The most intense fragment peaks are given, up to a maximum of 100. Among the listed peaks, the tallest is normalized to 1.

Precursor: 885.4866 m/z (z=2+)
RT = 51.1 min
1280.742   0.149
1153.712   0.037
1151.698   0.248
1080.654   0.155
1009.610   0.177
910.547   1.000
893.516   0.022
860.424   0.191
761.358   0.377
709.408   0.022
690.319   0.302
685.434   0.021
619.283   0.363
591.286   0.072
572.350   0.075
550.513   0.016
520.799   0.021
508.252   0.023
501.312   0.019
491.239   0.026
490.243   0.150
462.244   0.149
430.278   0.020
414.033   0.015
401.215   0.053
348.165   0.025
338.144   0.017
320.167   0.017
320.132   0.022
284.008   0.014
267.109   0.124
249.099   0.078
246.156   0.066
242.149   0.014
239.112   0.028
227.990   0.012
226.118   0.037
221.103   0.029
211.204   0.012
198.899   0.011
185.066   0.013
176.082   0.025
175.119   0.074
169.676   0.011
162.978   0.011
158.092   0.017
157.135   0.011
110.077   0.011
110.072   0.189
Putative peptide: (-17.03)-QLQHEAAVPQLAAALAR
Assignment confidence: 0.99
Mods: cyclisation to pyroglutamate on the N-terminus
Intensity explained: 91%
Backbone bonds with an ion: 12 of 16
Source protein: Deoxyhypusine hydroxylase (DOHH, Q9BU89)
Taxon: Homo sapiens
Observed mass: 1768.959 Da
Order taken from the database: Q1-Q3, P9-Q10, A14-L15
Fragment ions:
y1: 175.119
y2: 246.156
y4: 430.278
y5: 501.312
y6: 572.350
y7: 685.434
y9: 910.547
y10: 1009.610
y11: 1080.654
y12: 1151.698
y13: 1280.742
y14²⁺: 709.408
b4: 490.243
b5: 619.283
b6: 690.319
b7: 761.358
b8: 860.424
y1-NH3: 158.092
y9-NH3: 893.516
a4: 462.244
a5: 591.286
int PQ: 226.118
int HE-CO: 239.112
int LQ: 242.149
int HE-H2O: 249.099
int HE: 267.109
int HEA: 338.144
int LQHE: 508.252
imm(H): 110.072

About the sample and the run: The material is from Homo sapiens. Ions fragmented via HCD.